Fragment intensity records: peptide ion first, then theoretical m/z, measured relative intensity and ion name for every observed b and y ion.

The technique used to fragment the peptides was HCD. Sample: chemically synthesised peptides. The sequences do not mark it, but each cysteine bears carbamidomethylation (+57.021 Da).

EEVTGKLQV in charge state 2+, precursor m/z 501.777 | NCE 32
118.086[15%] (y1)
246.145[13%] (y2)
259.092[65%] (b2)
323.200[5%] (y6++)
358.161[5%] (b3)
359.229[10%] (y3)
372.734[3%] (y7++)
459.209[1%] (b4)
487.324[12%] (y4)
544.345[62%] (y5)
645.393[100%] (y6)
744.461[37%] (y7)
757.409[6%] (b7)
873.504[1%] (y8)
885.468[2%] (b8)

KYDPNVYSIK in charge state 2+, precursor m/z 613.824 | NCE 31
147.113[26%] (y1)
260.197[12%] (y2)
292.166[14%] (b2)
347.229[20%] (y3)
407.193[46%] (b3)
410.732[3%] (y7++)
440.714[5%] (b7++)
484.230[8%] (b8++)
504.245[14%] (b4)
510.292[18%] (y4)
609.361[3%] (y5)
618.288[31%] (b5)
717.357[25%] (b6)
723.404[3%] (y6)
820.456[100%] (y7)
880.420[22%] (b7)
935.483[49%] (y8)
967.452[14%] (b8)
1080.536[9%] (b9)
1098.547[40%] (y9)

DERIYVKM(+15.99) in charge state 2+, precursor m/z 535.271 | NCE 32
166.053[92%] (y1)
245.077[3%] (b2)
294.148[38%] (y2)
339.166[2%] (b5++)
393.217[6%] (y3)
401.178[13%] (b3)
413.236[5%] (y6++)
452.748[2%] (b7++)
477.758[38%] (y7++)
514.262[12%] (b4)
556.280[4%] (y4)
669.364[3%] (y5)
677.325[55%] (b5)
776.394[100%] (b6)
825.465[1%] (y6)
904.489[83%] (b7)

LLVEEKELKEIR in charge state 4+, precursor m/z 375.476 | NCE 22
175.119[1%] (y1)
227.175[9%] (b2)
288.203[5%] (y2)
329.716[12%] (y5++)
348.873[4%] (y8+++)
391.887[2%] (y9+++)
417.246[6%] (y3)
424.910[100%] (y10+++)
458.285[5%] (y7++)
462.605[68%] (y11+++)
522.806[13%] (y8++)
545.341[2%] (y4)
587.327[38%] (y9++)
636.862[10%] (y10++)

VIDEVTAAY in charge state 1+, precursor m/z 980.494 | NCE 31
182.081[10%] (y1)
213.160[31%] (b2)
253.118[19%] (y2)
328.187[66%] (b3)
457.229[100%] (b4)
556.298[17%] (b5)
657.345[12%] (b6)
728.383[7%] (b7)
799.420[5%] (b8)

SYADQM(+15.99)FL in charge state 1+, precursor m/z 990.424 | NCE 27
251.103[45%] (b2)
279.170[35%] (y2)
322.140[31%] (b3)
426.206[100%] (y3)
437.167[41%] (b4)
554.264[23%] (y4)
565.225[48%] (b5)
669.291[12%] (y5)
712.261[88%] (b6)
740.328[16%] (y6)
859.329[31%] (b7)
903.392[3%] (y7)

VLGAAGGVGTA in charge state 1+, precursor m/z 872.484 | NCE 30
213.160[10%] (b2)
248.124[20%] (y3)
270.181[28%] (b3)
341.218[25%] (b4)
347.193[5%] (y4)
412.255[20%] (b5)
461.235[24%] (y6)
469.277[11%] (b6)
526.298[100%] (b7)
532.273[20%] (y7)
625.367[54%] (b8)
660.331[14%] (y9)
682.388[12%] (b9)

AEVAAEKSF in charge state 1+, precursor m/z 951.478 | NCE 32
201.087[94%] (b2)
300.155[100%] (b3)
371.193[87%] (b4)
381.213[66%] (y3)
442.230[51%] (b5)
510.256[20%] (y4)
571.272[32%] (b6)
581.293[13%] (y5)
652.330[14%] (y6)
786.399[34%] (b8)

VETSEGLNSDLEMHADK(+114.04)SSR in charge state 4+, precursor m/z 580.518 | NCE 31
175.119[6%] (y1)
229.118[44%] (b2)
262.151[2%] (y2)
296.164[3%] (y4++)
330.166[8%] (b3)
349.183[8%] (y3)
389.196[2%] (y6++)
417.198[5%] (b4)
457.726[27%] (y7++)
497.228[3%] (y12+++)
523.246[31%] (y8++)
535.242[5%] (y13+++)
546.241[3%] (b5)
587.767[46%] (y9++)
591.321[14%] (y4)
603.262[29%] (b6)
644.309[64%] (y10++)
701.823[66%] (y11++)
706.348[16%] (y5)
716.346[11%] (b7)
745.339[100%] (y12++)
777.385[37%] (y6)
802.360[90%] (y13++)
858.902[4%] (y14++)
887.413[26%] (y15++)
914.444[25%] (y7)
951.934[8%] (y16++)
995.450[5%] (y17++)
1045.484[12%] (y8)
1174.527[7%] (y9)

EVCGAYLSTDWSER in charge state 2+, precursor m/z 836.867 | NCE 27
175.119[5%] (y1)
229.118[8%] (b2)
304.162[4%] (y2)
389.149[9%] (b3)
391.194[12%] (y3)
446.170[4%] (b4)
517.208[14%] (b5)
577.273[17%] (y4)
680.271[10%] (b6)
692.300[11%] (y5)
722.812[20%] (y12++)
793.355[29%] (b7)
880.387[100%] (b8)
993.464[75%] (y8)
1156.527[81%] (y9)
1227.564[15%] (y10)
1284.585[43%] (y11)
1444.616[20%] (y12)

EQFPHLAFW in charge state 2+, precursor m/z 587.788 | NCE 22
205.097[100%] (y1)
258.108[15%] (b2)
352.166[36%] (y2)
523.266[8%] (y8++)
770.398[38%] (y6)
823.410[18%] (b7)
917.467[53%] (y7)
970.478[34%] (b8)

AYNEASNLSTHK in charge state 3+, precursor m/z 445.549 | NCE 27
147.113[22%] (y1)
235.108[48%] (b2)
284.172[28%] (y2)
349.151[4%] (b3)
350.193[7%] (y6++)
385.219[26%] (y3)
393.709[16%] (y7++)
429.227[35%] (y8++)
472.251[61%] (y4)
478.193[5%] (b4)
493.749[24%] (y9++)
550.770[83%] (y10++)
585.336[29%] (y5)
632.302[20%] (y11++)
636.262[3%] (b6)
699.378[24%] (y6)
786.410[80%] (y7)
857.448[100%] (y8)
986.490[14%] (y9)

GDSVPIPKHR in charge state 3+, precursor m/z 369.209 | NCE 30
173.056[11%] (b2)
175.119[11%] (y1)
260.088[3%] (b3)
269.166[19%] (y4++)
312.178[6%] (y2)
325.708[2%] (y5++)
374.235[18%] (y6++)
423.769[2%] (y7++)
440.273[5%] (y3)
537.326[100%] (y4)
650.410[5%] (y5)
747.462[27%] (y6)

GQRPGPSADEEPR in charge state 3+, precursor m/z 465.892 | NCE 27
175.119[5%] (y1)
186.087[10%] (b2)
248.635[4%] (b5++)
272.172[62%] (y2)
297.161[15%] (b6++)
323.146[9%] (y5++)
340.677[30%] (b7++)
342.188[40%] (b3)
376.196[28%] (b8++)
401.214[28%] (y3)
433.709[9%] (b9++)
439.241[3%] (b4)
450.707[16%] (y8++)
496.263[50%] (b5)
498.231[5%] (b10++)
527.744[24%] (y10++)
530.257[58%] (y4)
562.752[3%] (b11++)
605.794[46%] (y11++)
645.284[100%] (y5)
680.347[23%] (b7)
716.321[44%] (y6)
751.385[15%] (b8)
803.353[35%] (y7)
866.411[7%] (b9)
900.406[2%] (y8)
957.427[3%] (y9)
995.454[2%] (b10)